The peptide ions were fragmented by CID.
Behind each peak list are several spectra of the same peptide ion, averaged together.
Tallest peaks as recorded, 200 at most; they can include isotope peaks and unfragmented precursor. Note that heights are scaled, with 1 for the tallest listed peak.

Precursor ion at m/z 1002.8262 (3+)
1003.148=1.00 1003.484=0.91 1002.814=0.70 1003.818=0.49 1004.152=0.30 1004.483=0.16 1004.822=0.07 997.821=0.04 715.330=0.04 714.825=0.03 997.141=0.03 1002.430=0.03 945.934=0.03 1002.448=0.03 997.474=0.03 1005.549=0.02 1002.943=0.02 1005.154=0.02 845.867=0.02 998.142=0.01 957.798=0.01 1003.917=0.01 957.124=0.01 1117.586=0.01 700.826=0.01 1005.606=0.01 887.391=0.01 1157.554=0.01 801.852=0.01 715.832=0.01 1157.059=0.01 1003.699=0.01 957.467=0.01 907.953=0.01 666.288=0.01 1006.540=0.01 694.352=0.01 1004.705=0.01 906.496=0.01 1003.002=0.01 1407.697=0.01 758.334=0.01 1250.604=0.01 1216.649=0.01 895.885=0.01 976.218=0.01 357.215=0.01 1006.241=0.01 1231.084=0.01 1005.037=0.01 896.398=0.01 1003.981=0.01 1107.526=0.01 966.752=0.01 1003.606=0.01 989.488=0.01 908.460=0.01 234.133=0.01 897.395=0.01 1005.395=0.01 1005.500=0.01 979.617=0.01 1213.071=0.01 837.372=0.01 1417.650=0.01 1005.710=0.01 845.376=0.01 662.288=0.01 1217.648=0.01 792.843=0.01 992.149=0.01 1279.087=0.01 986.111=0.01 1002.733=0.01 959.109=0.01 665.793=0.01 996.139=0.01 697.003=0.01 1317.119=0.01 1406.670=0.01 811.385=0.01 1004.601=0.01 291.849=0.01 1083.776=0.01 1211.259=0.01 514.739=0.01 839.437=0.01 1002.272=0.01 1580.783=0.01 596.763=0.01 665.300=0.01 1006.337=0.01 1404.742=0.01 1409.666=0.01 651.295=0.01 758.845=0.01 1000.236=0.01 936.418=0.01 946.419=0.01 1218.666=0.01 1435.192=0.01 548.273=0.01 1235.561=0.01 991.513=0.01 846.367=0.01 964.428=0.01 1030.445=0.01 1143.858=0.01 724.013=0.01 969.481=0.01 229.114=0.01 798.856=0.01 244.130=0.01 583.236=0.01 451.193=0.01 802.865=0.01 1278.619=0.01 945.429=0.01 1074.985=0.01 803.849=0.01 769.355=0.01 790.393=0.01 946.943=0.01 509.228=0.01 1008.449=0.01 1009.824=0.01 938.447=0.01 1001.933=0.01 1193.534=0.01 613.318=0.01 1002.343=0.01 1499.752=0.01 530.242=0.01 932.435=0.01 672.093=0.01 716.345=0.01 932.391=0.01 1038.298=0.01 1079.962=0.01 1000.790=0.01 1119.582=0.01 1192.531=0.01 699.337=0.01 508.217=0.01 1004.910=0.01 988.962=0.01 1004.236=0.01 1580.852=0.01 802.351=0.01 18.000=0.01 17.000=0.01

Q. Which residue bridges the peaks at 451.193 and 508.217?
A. The spacing comes out at 57.024. That corresponds to glycine (G), residue mass 57.021.

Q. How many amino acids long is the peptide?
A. 30 residues long.

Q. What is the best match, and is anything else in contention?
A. HGGGAAGPGMHVYHVSSSTVNPLVFGDLSR (confidence 99%)

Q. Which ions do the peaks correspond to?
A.
* 1003.148 = parent+++ isotope
* 1003.484 = parent+++ 2nd isotope
* 1002.814 = parent+++
* 1003.818 = parent+++ 3rd isotope
* 997.821 = parent-NH3+++ 2nd isotope
* 715.330 = b15++ isotope
* 714.825 = b15++
* 997.141 = parent-NH3+++
* 997.474 = parent-NH3+++ isotope
* 998.142 = parent-NH3+++ 3rd isotope
* 957.798 = y29+++ 2nd isotope
* 957.124 = y29+++
* 1117.586 = y10+
* 1157.554 = b24++ isotope
* 801.852 = b17++
* 715.832 = b15++ 2nd isotope
* 1157.059 = b24++
* 957.467 = y29+++ isotope
* 907.953 = y17++
* 694.352 = y6+
* 906.496 = y8+
* 1407.697 = b29-H2O++
* 758.334 = b16++
* 1250.604 = b26-NH3++
* 1216.649 = y11+
* 895.885 = b19++
* 357.215 = y3-H2O+
* 896.398 = b19++ isotope
* 1107.526 = b23++
* 989.488 = y18++
* 908.460 = y17++ isotope
* 845.376 = b18++
* 662.288 = b9+
* 1217.648 = y11+ isotope
* 792.843 = b17-H2O++
* 665.793 = b14++ isotope
* 1406.670 = y28++
* 839.437 = y16++
* 596.763 = b13++
* 665.300 = b14++
* 1404.742 = y13+
* 758.845 = b16++ isotope
* 936.418 = b20-H2O++
* 1218.666 = y11+ 2nd isotope
* 1435.192 = y29++
* 244.130 = y2-H2O+
* 451.193 = b6+
* 802.865 = b17++ 2nd isotope
* 1278.619 = y24++
* 945.429 = b20++
* 1193.534 = b13+ isotope
* 530.242 = y5-NH3+
* 716.345 = b15++ 3rd isotope
* 1192.531 = b13+
* 508.217 = b7+
* 802.351 = b17++ isotope